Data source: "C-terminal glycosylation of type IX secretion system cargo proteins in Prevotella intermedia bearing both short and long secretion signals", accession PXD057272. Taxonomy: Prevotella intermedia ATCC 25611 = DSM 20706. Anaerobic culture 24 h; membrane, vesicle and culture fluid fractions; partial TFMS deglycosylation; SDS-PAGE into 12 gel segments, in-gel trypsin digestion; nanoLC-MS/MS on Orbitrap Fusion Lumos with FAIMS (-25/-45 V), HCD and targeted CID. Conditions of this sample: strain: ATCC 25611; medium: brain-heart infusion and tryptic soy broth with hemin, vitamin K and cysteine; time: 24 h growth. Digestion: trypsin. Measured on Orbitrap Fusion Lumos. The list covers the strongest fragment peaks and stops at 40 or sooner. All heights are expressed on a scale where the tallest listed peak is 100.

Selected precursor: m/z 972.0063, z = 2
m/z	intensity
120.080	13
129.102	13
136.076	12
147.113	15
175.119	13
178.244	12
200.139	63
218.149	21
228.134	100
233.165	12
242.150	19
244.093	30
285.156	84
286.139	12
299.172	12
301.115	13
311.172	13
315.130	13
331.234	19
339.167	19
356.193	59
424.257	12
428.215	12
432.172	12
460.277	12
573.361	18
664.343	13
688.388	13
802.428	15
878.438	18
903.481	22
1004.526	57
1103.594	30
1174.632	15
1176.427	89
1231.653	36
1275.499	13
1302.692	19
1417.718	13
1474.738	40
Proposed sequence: NLGALGDAGAVTTNDLELAK - confident
Formula: C82H139N23O31
Calculated monoisotopic mass: 1942.0007 Da
Mass error: -1.4 ppm
Intensity explained: 77%
Bond coverage: 18 of 19
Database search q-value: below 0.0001
Order not fixed by the main ion series: N1-L2
Matched peaks:
y1+ 147.113
y2+ 218.149
y3+ 331.234
y4+ 460.277
y5+ 573.361
y6+ 688.388
y7+ 802.428
y8+ 903.481
y9+ 1004.526
y10+ 1103.594
y11+ 1174.632
y12+ 1231.653
y13+ 1302.692
y14+ 1417.718
y15+ 1474.738
b2+ 228.134
b3+ 285.156
b4+ 356.193
y1-H2O+ 129.102
b4-NH3+ 339.167
a2+ 200.139
int(LGA) 242.150
int(GDA) 244.093
int(LGD) 286.139
int(GALG) 299.172
int(GDAG) 301.115
int(DAGA) 315.130
int(TTND) 432.172